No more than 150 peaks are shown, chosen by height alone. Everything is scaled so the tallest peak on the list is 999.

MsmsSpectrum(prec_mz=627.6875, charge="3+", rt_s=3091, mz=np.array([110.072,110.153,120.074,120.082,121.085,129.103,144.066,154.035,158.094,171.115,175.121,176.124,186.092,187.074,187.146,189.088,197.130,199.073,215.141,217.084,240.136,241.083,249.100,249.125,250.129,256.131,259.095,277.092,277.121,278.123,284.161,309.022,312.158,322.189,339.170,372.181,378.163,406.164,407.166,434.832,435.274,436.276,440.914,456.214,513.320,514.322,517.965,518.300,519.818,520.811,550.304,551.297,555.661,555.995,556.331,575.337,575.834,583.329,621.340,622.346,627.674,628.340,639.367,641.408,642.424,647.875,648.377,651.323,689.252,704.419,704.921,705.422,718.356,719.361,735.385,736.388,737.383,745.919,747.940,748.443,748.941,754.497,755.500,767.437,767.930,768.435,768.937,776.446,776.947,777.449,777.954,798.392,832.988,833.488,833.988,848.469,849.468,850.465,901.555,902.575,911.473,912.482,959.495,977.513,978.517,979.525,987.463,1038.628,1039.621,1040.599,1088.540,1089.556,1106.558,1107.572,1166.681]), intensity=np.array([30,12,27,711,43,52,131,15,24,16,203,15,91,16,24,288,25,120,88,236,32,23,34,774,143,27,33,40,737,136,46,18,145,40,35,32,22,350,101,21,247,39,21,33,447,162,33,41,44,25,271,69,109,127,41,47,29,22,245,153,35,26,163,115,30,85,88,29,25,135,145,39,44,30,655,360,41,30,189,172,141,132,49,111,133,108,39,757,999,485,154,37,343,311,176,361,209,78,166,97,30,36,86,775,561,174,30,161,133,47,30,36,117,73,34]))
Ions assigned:
m/z 175.121: y1 +R
m/z 513.320: y4 +PLQ
m/z 641.408: y5 +K
m/z 754.497: y6 +L
m/z 901.555: y7 +F
m/z 1038.628: y8 +H
m/z 519.818: y8(2+)
m/z 1166.681: y9 +Q
m/z 647.875: y10(2+) +Q
m/z 704.419: y11(2+) +I
m/z 747.940: y12(2+) +S
m/z 776.446: y13(2+) +G
m/z 517.965: y13(3+)
m/z 832.988: y14(2+) +L
m/z 555.661: y14(3+)
m/z 217.084: b2 +DT
m/z 158.094: y1-NH3
m/z 575.337: y9-NH3(2+)
m/z 639.367: y10-NH3(2+)
m/z 767.437: y13-H2O(2+)
m/z 767.930: y13-NH3(2+)
m/z 199.073: b2-H2O
m/z 312.158: b3-H2O
m/z 456.214: b5-H2O
m/z 189.088: a2
m/z 110.072: H immonium
m/z 120.082: F immonium
m/z 121.085: F immonium iso1
m/z 176.124: y1 iso1
m/z 514.322: y4 iso1
m/z 518.300: y13(3+) iso1
m/z 555.995: y14(3+) iso1
m/z 556.331: y14(3+) iso2
m/z 575.834: y9-NH3(2+) iso1
m/z 648.377: y10(2+) iso1
m/z 704.921: y11(2+) iso1
m/z 705.422: y11(2+) iso2
m/z 748.443: y12(2+) iso1
m/z 748.941: y12(2+) iso2
m/z 755.500: y6 iso1
m/z 768.435: y13-NH3(2+) iso1
m/z 768.937: y13-NH3(2+) iso2
m/z 776.947: y13(2+) iso1
m/z 777.449: y13(2+) iso2
m/z 777.954: y13(2+) iso3
m/z 833.488: y14(2+) iso1
m/z 833.988: y14(2+) iso2
Ranked matches:
- DTLGSIQQHFLKPLQR (prob. 0.99)
Chemical formula: C84H137N25O24
Calculated mass: 1880.0268 Da
Precursor error: +7.3 ppm
Matched intensity: 50%
Protein match: Proto-oncogene vav (VAV1, P15498)
Position in protein: 211-226
Precursor neutral mass: 1880.041 Da

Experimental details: This sample is of Homo sapiens origin. The data were collected using HCD fragmentation.